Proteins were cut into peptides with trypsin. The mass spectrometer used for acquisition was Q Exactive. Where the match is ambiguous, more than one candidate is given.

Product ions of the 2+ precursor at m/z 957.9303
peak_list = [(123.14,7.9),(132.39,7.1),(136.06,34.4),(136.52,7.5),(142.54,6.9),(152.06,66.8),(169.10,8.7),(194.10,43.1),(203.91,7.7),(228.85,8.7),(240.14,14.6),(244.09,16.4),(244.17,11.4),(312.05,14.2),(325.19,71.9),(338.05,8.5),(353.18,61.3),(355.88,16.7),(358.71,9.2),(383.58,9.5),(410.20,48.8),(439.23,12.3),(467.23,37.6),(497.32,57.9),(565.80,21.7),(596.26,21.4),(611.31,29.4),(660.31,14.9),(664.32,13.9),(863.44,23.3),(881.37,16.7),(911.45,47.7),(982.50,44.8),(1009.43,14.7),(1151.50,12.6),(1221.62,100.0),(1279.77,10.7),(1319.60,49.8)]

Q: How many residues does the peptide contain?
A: It contains 20 residues.

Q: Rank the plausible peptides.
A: [-17.0265]-QAGIGGEPAAAGAGC[+57.0215]S[+79.9663]PRPK [0.99]

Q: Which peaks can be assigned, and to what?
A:
mz,ion
244.17,y2 +PK
497.32,y4 +PR
664.32,y5 +S[+79.9663]
881.37,y7 +GC[+57.0215]
1009.43,y9 +GA
1151.50,y11 +AA
1319.60,y13 +PA
660.31,y13²⁺
353.18,b4
410.20,b5 +G
467.23,b6 +G
596.26,b7 +E
911.45,y9-H3PO4
982.50,y10-H3PO4
1221.62,y13-H3PO4
611.31,y13-H3PO4²⁺
325.19,a4
439.23,a6
169.10,internal PA
240.14,internal PAA
244.09,internal GGE

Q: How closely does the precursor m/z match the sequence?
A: The m/z should be 957.9300 in theory, so the error is +0.3 ppm.

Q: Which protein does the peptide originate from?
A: Male-specific lethal 1 homolog (MSL1, Q68DK7), residues 111 to 130.

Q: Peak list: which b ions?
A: b4, b5, b6 and b7.